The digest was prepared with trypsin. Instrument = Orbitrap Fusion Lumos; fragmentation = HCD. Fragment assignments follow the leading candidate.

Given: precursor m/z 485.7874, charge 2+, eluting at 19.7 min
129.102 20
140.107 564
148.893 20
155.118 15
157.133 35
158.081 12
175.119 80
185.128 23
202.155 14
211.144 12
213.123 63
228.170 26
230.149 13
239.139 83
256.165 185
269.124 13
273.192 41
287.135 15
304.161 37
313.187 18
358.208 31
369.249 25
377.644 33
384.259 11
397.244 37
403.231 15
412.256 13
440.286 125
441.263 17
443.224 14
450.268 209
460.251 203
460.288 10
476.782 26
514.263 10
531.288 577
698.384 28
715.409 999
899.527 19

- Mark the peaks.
  y1 +R at 175.119; y2 +E at 304.161; y3 +V at 403.231; y4 +G at 460.251; y5 +A at 531.288; y6 +K(prop) at 715.409; y6++ at 358.208; y7 +K(prop) at 899.527; y7++ at 450.268; b2 +AK(prop) at 256.165; b3 +K(prop) at 440.286; y2-NH3 at 287.135; y4-NH3 at 443.224; y5-NH3 at 514.263; y6-NH3 at 698.384; y7-H2O++ at 441.263; b2-NH3 at 239.139; a2 at 228.170; parent-H2O++ at 476.782; int K(prop)AG at 313.187; int K(prop)K(prop) at 369.249; int K(prop)AGV at 412.256

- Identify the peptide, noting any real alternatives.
  AK(prop)K(prop)AGVER (very likely)

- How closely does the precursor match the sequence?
  The calculated m/z is 485.7876, so the error is -0.5 ppm.

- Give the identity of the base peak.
  At m/z 715.409: y6, corresponding to the last 6 residues (KAGVER), charge 1+.

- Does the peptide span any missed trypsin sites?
  There are none.

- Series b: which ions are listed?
  b2 and b3.